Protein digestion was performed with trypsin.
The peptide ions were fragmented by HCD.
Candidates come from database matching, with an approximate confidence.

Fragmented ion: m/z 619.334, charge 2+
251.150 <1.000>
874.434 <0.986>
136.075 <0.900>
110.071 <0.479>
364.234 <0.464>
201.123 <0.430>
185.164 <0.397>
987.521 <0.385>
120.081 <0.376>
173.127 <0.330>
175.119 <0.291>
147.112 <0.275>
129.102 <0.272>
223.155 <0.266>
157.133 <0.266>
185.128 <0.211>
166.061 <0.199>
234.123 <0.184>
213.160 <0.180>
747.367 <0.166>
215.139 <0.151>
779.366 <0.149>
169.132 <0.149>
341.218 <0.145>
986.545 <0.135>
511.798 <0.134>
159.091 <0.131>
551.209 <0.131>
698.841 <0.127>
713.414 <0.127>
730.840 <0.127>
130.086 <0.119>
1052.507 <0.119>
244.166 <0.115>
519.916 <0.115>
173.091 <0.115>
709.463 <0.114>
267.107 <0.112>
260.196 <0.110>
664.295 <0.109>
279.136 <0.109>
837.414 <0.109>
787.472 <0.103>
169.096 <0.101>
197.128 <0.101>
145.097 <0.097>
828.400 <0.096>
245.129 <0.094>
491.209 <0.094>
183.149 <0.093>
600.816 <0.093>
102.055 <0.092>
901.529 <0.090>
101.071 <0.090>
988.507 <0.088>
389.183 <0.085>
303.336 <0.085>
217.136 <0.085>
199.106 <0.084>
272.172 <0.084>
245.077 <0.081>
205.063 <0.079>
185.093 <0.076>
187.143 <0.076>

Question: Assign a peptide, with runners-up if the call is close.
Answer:
1) LHLPLLC(+57.02)EDK | confident

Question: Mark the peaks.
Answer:
251.150: b2
874.434: y7
110.071: H immonium
364.234: b3
987.521: y8
147.112: y1
129.102: y1-H2O
223.155: a2
551.209: y4
130.086: y1-NH3
664.295: y5
102.055: E immonium